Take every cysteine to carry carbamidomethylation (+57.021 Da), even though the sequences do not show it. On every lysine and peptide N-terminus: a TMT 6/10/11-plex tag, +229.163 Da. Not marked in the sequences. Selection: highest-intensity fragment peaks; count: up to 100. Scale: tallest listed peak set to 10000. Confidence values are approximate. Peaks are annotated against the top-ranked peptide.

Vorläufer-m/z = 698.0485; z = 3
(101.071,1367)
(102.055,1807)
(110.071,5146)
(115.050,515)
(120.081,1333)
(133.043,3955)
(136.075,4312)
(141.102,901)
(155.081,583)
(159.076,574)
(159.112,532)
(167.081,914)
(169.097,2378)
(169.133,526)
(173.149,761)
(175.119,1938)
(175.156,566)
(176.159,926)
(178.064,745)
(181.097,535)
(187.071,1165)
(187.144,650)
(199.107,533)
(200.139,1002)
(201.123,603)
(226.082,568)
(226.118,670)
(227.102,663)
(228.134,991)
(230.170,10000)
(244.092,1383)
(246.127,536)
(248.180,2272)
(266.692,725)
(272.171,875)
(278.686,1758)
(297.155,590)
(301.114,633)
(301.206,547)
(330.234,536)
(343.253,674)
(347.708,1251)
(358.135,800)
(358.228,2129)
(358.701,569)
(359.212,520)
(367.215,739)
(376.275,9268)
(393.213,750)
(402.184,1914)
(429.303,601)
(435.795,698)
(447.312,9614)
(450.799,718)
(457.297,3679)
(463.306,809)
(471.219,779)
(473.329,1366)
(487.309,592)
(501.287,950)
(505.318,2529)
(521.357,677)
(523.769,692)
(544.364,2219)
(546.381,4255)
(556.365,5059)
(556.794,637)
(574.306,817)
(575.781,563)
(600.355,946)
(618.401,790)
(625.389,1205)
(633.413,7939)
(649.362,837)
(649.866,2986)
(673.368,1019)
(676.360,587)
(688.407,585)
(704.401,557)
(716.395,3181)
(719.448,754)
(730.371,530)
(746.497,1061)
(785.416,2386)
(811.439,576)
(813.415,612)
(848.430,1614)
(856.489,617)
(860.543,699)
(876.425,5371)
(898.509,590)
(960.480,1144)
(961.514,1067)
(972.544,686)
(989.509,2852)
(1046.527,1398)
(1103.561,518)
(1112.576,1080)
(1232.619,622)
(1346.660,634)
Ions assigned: 376.275 is y1; 447.312 is y2; 546.381 is y3; 633.413 is y4; 746.497 is y5; 860.543 is y6; 358.228 is b1; 457.297 is b2; 556.365 is b3; 716.395 is b4; 876.425 is b5; 989.509 is b6; 1046.527 is b7; 1103.561 is b8; 330.234 is a1; 429.303 is a2; 848.430 is a5; 961.514 is a6; 226.082 is GGE-H2O internal; 228.134 is IGG internal; 244.092 is GGE internal; 301.114 is GEN internal; 358.135 is GGEN internal; 101.071 is imm(Q); 102.055 is imm(E); 133.043 is imm(C(cam)); 230.170 is whole tag
Match: QVVCCIGGENLSVAK
Assignment confidence: 0.99
Modifications: only the fixed ones
Formula: C83[13C]8H156N22[15N]2O27S2
Calculated monoisotopic mass: 2091.1222 Da
Share of listed intensity explained: 52%
Cleavages seen: 14 of 14
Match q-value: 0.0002
Observed mass: 2091.124 Da

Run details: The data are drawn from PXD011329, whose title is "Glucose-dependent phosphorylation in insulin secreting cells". The sample was sourced from Rattus norvegicus. Sample conditions: strain: INS-1E; material: cell lysate; medium: Krebs-Ringer bicarbonate HEPES buffer; extract: TiO2 phosphopeptide-enriched; multiplexed conditions: high glucose 16.7 mM and low glucose 2.5 mM at 5, 30 and 60 min. Protein digestion was performed with trypsin. Instrument of acquisition: LTQ Orbitrap Elite.